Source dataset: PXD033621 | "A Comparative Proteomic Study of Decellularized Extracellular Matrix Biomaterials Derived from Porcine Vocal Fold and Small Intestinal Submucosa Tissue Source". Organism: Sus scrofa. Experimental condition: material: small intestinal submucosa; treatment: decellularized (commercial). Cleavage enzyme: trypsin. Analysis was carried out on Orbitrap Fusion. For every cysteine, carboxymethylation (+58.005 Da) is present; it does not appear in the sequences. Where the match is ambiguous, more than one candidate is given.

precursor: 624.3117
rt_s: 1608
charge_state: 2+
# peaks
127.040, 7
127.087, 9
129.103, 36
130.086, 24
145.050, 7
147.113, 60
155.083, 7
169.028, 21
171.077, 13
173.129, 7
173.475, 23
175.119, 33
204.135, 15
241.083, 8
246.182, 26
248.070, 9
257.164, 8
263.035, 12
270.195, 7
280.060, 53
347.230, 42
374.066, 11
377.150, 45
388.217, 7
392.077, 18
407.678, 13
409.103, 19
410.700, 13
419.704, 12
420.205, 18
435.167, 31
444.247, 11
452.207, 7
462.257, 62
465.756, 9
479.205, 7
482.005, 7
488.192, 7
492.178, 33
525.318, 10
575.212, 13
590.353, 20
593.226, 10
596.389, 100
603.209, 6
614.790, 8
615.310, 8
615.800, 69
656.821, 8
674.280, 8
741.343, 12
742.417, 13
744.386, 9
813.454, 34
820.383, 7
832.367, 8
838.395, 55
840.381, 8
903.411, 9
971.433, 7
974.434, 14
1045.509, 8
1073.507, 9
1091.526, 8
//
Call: RM[+31.9898]DAPASAAAVR
Conf.: high, 90%
Modifications: dioxidation on M2 | Chemical formula: C49H86N18O18S | Bonds covered: 8 of 11 | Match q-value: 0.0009 | Protein: Aldo-keto reductase family 7 member A2 (AKR7A2, A0A4X1W617) | Taxon: Sus scrofa | Order not shown by the fragments: M2-D3, P5-A6, S7-A8
Identified fragments: 175.119 -> y1 | 742.417 -> y8 | 813.454 -> y9 | 1091.526 -> y11 | 435.167 -> b3 | 674.280 -> b6 | 832.367 -> b8 | 903.411 -> b9 | 452.207 -> b9 2+ | 974.434 -> b10 | 1073.507 -> b11 | 257.164 -> y2-NH3 | 488.192 -> b4-H2O | 407.678 -> b8-H2O 2+ | 479.205 -> b10-NH3 2+ | 1045.509 -> a11 | 615.310 -> parent-H2O 2+ | 615.800 -> parent-NH3 2+